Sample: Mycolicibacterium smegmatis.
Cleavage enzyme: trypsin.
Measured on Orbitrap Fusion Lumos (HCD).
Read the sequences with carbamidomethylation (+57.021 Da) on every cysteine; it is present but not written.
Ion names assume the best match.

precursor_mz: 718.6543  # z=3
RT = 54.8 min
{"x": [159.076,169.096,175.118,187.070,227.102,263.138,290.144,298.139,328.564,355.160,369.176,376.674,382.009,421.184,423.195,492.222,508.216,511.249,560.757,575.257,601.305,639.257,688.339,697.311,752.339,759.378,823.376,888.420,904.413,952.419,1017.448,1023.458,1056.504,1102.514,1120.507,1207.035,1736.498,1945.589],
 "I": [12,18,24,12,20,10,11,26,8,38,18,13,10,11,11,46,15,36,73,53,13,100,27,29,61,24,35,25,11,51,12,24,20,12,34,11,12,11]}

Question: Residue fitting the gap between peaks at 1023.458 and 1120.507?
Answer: Observed difference: 97.049. Matching residue: proline (P). Residue mass: 97.053.

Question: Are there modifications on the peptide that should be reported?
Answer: Yes. Present: oxidation on M16.

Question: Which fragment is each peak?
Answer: 159.076 = a2, 169.096 = internal-AP, 175.118 = y1, 187.070 = b2, 227.102 = internal-PE, 263.138 = internal-VY, 290.144 = y2, 298.139 = internal-APE, 355.160 = internal-PEQ, 369.176 = internal-PAEA, 376.674 = y6^2, 421.184 = y3, 492.222 = y4, 511.249 = internal-PEQGV, 560.757 = y10^2, 575.257 = y5-64, 639.257 = y5, 688.339 = y6-64, 697.311 = b7, 752.339 = y6, 759.378 = y7-64, 823.376 = y7, 888.420 = y8-64, 952.419 = y8, 1023.458 = y9, 1056.504 = y10-64, 1120.507 = y10

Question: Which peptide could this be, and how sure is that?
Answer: DAPEQGVYSSPAEAIM(ox)AMDR, probability 95%